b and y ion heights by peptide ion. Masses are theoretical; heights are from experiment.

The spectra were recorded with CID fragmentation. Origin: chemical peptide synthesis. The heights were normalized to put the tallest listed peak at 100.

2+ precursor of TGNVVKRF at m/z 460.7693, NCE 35
(159.076 6) = b2;
(166.086 4) = y1;
(273.119 29) = b3;
(322.187 30) = y2;
(324.713 3) = y5++;
(372.188 28) = b4;
(378.230 36) = b7++;
(381.735 57) = y6++;
(410.245 36) = y7++;
(450.282 44) = y3;
(471.256 8) = b5;
(549.351 100) = y4;
(599.351 1) = b6;
(648.419 30) = y5;
(755.452 2) = b7;
(762.462 8) = y6

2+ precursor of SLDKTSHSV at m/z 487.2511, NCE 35
(201.123 21) = b2;
(205.118 18) = y2;
(316.150 11) = b3;
(329.680 4) = y6++;
(342.177 6) = y3;
(385.196 31) = b7++;
(387.193 27) = y7++;
(429.209 100) = y4;
(444.245 12) = b4;
(530.257 20) = y5;
(545.293 5) = b5;
(632.325 4) = b6;
(658.352 17) = y6;
(769.384 30) = b7;
(773.379 50) = y7

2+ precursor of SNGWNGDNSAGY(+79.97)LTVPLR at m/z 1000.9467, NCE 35
(385.256 100) = y3;
(445.183 3) = b4;
(484.324 13) = y4;
(559.226 5) = b5;
(585.372 15) = y5;
(616.247 1) = b6;
(693.327 1) = y12++;
(698.456 25) = y6;
(721.837 2) = y13++;
(731.274 6) = b7;
(778.859 3) = y14++;
(845.317 5) = b8;
(871.898 5) = y15++;
(900.409 12) = y16++;
(932.349 5) = b9;
(941.486 8) = y7;
(957.431 9) = y17++;
(1060.408 2) = b11;
(1069.544 10) = y9;
(1156.576 9) = y10;
(1270.619 12) = y11;
(1303.438 9) = b12;
(1385.646 8) = y12;
(1416.522 6) = b13;
(1442.667 12) = y13;
(1517.569 4) = b14;
(1556.710 11) = y14;
(1616.638 43) = b15;
(1826.775 2) = b17

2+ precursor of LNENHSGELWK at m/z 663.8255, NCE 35
(228.134 17) = b2;
(316.674 6) = y5++;
(333.192 46) = y2;
(357.177 14) = b3;
(428.719 8) = y7++;
(446.276 50) = y3;
(471.220 9) = b4;
(485.741 18) = y8++;
(550.262 50) = y9++;
(575.319 11) = y4;
(590.773 24) = b10++;
(607.283 96) = y10++;
(608.279 54) = b5;
(632.340 52) = y5;
(695.311 28) = b6;
(719.372 100) = y6;
(752.332 6) = b7;
(856.431 69) = y7;
(881.375 60) = b8;
(970.474 64) = y8;
(994.459 88) = b9;
(1099.517 44) = y9;
(1180.538 76) = b10;
(1213.560 2) = y10

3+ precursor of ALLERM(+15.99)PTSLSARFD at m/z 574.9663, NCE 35
(185.128 11) = b2;
(281.113 1) = y2;
(298.213 7) = b3;
(354.687 5) = y6++;
(365.699 4) = b6++;
(398.203 2) = y7++;
(427.255 4) = b4;
(437.214 6) = y3;
(464.750 32) = b8++;
(497.254 21) = y9++;
(508.251 65) = y4;
(564.808 33) = b10++;
(583.356 2) = b5;
(595.283 73) = y5;
(608.324 20) = b11++;
(643.842 2) = b12++;
(648.822 20) = y11++;
(708.367 24) = y6;
(713.343 33) = y12++;
(721.893 9) = b13++;
(730.392 12) = b6;
(769.885 100) = y13++;
(795.400 48) = y7;
(826.427 1) = y14++;
(896.447 1) = y8;
(928.492 4) = b8;
(993.500 4) = y9;
(1015.524 5) = b9

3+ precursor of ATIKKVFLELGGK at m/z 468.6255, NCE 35
(147.113 3) = y1;
(173.092 4) = b2;
(187.624 3) = y4++;
(204.134 2) = y2;
(261.156 11) = y3;
(308.687 3) = y6++;
(321.221 2) = b6++;
(374.240 26) = y4;
(382.221 8) = y7++;
(394.755 2) = b7++;
(414.271 1) = b4;
(431.755 5) = y8++;
(451.297 11) = b8++;
(495.803 12) = y9++;
(503.282 34) = y5;
(515.818 3) = b9++;
(542.366 8) = b5;
(559.850 21) = y10++;
(572.360 3) = b10++;
(600.871 1) = b11++;
(616.366 100) = y6;
(629.382 22) = b12++;
(641.434 6) = b6;
(666.916 9) = y12++;
(763.435 16) = y7;
(788.503 2) = b7;
(862.503 7) = y8;
(990.598 5) = y9

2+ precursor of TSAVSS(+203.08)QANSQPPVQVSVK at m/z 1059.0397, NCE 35
(333.213 3) = y3;
(432.282 3) = y4;
(446.225 1) = b5;
(560.340 11) = y5;
(756.461 1) = y7;
(853.514 100) = y8;
(879.947 3) = y15++;
(935.432 2) = b8;
(965.000 1) = y17++;
(981.573 4) = y9;
(1008.516 2) = y18++;
(1068.605 7) = y10;
(1182.648 6) = y11;
(1253.685 2) = y12;
(1264.565 2) = b11;
(1671.855 1) = y14

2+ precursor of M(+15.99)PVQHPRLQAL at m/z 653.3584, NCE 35
(245.095 8) = b2;
(344.164 13) = b3;
(417.751 5) = y7++;
(444.282 3) = y4;
(472.222 15) = b4;
(481.780 5) = y8++;
(488.263 3) = b8++;
(531.314 15) = y9++;
(552.293 28) = b9++;
(579.841 15) = y10++;
(587.811 38) = b10++;
(600.383 10) = y5;
(609.281 36) = b5;
(697.436 100) = y6;
(834.494 38) = y7;
(862.435 5) = b7;
(962.553 41) = y8;
(975.519 3) = b8;
(1061.621 5) = y9

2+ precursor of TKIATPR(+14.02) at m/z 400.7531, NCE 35
(189.135 2) = y1;
(230.150 42) = b2;
(286.187 3) = y2;
(306.689 1) = b6++;
(343.234 31) = b3;
(350.229 6) = y6++;
(387.235 9) = y3;
(414.271 5) = b4;
(458.272 50) = y4;
(515.319 2) = b5;
(571.356 100) = y5

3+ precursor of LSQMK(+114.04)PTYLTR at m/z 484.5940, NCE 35
(175.119 2) = y1;
(201.123 14) = b2;
(276.167 11) = y2;
(276.661 4) = y4++;
(329.182 12) = b3;
(351.684 14) = b5++;
(375.711 100) = y6++;
(389.251 22) = y3;
(400.210 5) = b6++;
(450.734 14) = b7++;
(460.222 18) = b4;
(496.780 14) = y7++;
(532.266 10) = b8++;
(552.314 29) = y4;
(562.300 15) = y8++;
(588.808 10) = b9++;
(626.329 27) = y9++;
(639.332 1) = b10++;
(653.362 11) = y5;
(669.845 15) = y10++;
(702.360 35) = b5;
(750.414 32) = y6;
(900.461 1) = b7

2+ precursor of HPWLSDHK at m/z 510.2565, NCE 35
(235.119 79) = b2;
(284.172 79) = y2;
(393.201 3) = y6++;
(437.204 68) = b7++;
(441.727 100) = y7++;
(486.231 5) = y4;
(599.315 13) = y5;
(736.341 97) = b6;
(785.394 74) = y6;
(873.400 18) = b7;
(882.447 26) = y7

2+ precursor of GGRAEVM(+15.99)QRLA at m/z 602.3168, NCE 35
(471.231 2) = b5;
(487.299 2) = y4;
(501.251 3) = b9++;
(545.295 5) = y9++;
(557.793 3) = b10++;
(570.299 100) = b6;
(733.403 1) = y6

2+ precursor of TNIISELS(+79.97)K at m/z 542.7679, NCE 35
(216.098 67) = b2;
(314.111 6) = y2;
(322.139 1) = y5++;
(329.182 75) = b3;
(378.681 2) = y6++;
(427.195 5) = y3;
(435.223 3) = y7++;
(442.266 40) = b4;
(492.244 1) = y8++;
(529.298 5) = b5;
(556.238 2) = y4;
(643.270 100) = y5;
(658.341 24) = b6;
(756.354 81) = y6;
(771.425 16) = b7;
(869.438 45) = y7;
(938.423 2) = b8

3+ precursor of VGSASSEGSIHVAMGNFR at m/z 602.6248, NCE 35
(244.129 3) = b3;
(315.166 5) = b4;
(402.198 2) = b5;
(436.230 2) = y3;
(466.232 5) = y8++;
(489.230 3) = b6;
(493.252 10) = y4;
(506.738 7) = b11++;
(522.774 2) = y9++;
(556.273 8) = b12++;
(566.290 8) = y10++;
(594.801 15) = y11++;
(618.273 2) = b7;
(624.292 10) = y5;
(657.311 5) = b14++;
(659.322 18) = y12++;
(685.822 3) = b15++;
(695.329 18) = y6;
(702.838 28) = y13++;
(746.354 100) = y14++;
(762.326 7) = b9;
(781.873 34) = y15++;
(794.398 10) = y7;
(816.378 7) = b17++;
(825.389 56) = y16++;
(853.899 56) = y17++;
(875.411 3) = b10;
(931.457 2) = y8